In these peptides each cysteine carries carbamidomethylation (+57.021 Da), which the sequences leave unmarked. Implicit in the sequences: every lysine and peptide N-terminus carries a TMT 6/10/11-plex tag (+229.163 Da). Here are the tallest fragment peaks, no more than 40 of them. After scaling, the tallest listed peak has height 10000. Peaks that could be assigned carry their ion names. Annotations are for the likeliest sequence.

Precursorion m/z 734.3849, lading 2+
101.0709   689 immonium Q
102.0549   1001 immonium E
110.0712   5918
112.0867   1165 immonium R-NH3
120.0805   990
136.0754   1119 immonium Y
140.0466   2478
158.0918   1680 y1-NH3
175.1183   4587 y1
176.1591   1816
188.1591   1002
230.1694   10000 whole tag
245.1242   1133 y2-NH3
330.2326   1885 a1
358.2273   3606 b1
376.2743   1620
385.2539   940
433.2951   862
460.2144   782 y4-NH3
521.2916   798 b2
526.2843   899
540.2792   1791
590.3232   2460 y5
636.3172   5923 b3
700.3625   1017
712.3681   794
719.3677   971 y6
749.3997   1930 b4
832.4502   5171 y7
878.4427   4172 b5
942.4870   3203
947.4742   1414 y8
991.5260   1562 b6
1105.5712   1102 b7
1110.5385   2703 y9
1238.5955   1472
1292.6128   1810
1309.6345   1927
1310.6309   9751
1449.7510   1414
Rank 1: QYDIELNTSR (99%)
PTMs: only the fixed ones; Share of listed intensity explained: 58%; Stretches of unproven order: T8-S9

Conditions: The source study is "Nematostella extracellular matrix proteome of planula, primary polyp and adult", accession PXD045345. Sample organism: Nematostella vectensis. Recorded for this sample: material: decellularized mesoglea (extracellular matrix). The peptides result from digestion with trypsin. Instrument: Q Exactive.